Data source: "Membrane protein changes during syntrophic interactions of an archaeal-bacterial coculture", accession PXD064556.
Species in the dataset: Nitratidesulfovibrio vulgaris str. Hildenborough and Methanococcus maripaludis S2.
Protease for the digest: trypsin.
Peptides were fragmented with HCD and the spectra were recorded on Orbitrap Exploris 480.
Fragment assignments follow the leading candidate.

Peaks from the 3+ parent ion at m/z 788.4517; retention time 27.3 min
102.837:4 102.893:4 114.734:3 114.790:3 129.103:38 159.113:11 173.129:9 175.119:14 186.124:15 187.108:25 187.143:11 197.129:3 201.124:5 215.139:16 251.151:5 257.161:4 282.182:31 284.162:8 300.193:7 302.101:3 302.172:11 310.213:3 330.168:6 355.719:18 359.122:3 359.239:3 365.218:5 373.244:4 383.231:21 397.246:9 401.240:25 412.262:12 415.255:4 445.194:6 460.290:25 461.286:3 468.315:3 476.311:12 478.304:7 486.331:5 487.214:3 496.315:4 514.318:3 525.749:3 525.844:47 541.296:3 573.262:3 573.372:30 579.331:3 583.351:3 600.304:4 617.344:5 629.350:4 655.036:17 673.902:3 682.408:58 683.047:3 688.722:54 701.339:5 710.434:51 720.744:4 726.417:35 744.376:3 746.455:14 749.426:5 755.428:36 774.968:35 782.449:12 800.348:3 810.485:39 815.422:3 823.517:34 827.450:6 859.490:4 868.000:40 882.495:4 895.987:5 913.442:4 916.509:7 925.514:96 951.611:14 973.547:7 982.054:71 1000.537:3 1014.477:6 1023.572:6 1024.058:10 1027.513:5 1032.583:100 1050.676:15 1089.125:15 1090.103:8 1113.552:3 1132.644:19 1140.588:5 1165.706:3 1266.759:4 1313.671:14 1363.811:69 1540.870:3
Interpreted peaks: y1 +R (175.119), y3 +AL (359.239), y4 +T (460.290), y5 +I (573.372), y6 +H (710.434), y6++ (355.719), y7 +L (823.517), y7++ (412.262), y8 +K (951.611), y8++ (476.311), y9 +V (1050.676), y9++ (525.844), y10 +D (1165.706), y10++ (583.351), y11 +T (1266.759), y12 +P (1363.811), y12++ (682.408), y13++ +K (746.455), y14++ +G (774.968), y15++ +A (810.485), y16++ +D (868.000), y17++ +D (925.514), y18++ +L (982.054), y19++ +T (1032.583), y19+++ (688.722), y20++ +I (1089.125), y20+++ (726.417), y21++ +S (1132.644), y21+++ (755.428), b2 +VS (187.108), b3 +I (300.193), b4 +T (401.240), b5 +L (514.318), b6 +D (629.350), b7 +D (744.376), b8 +A (815.422), b10 +GK (1000.537), b13 +PTD (1313.671), b16++ +VKL (827.450), b17++ +H (895.987), y12-NH3++ (673.902), y16-NH3++ (859.490), y17-H2O++ (916.509), y18-NH3++ (973.547), y19-H2O++ (1023.572), y19-NH3++ (1024.058), b3-H2O (282.182), b4-H2O (383.231), b5-H2O (496.315), a2 (159.113), a4 (373.244), a5 (486.331), precursor-H2O+++ (782.449), internal-SI-CO (173.129), internal-GK (186.124), internal-IT-CO (187.143), internal-IT-H2O (197.129), internal-SI (201.124), internal-IT (215.139), internal-LH (251.151), internal-AGK (257.161), internal-SIT-H2O (284.162), internal-DDA (302.101), internal-SIT (302.172), internal-TLD (330.168), internal-DDAG (359.122), internal-SITL (415.255), internal-TLDD (445.194), internal-PTDVK (541.296)
Possible identities:
1) VSITLDDAGKPTDVKLHITALR, 0.99
Mods: none
Monoisotopic mass: 2362.3220 Da
Intensity explained: 88%
Bonds covered: 20 of 21
Source protein: F420-non-reducing hydrogenase subunit alpha (vhuA, Q6LWL5)
Protein positions: 18-39
Organism: Methanococcus maripaludis
Observed mass: 2362.333 Da
Order not fixed by the main ion series: A20-L21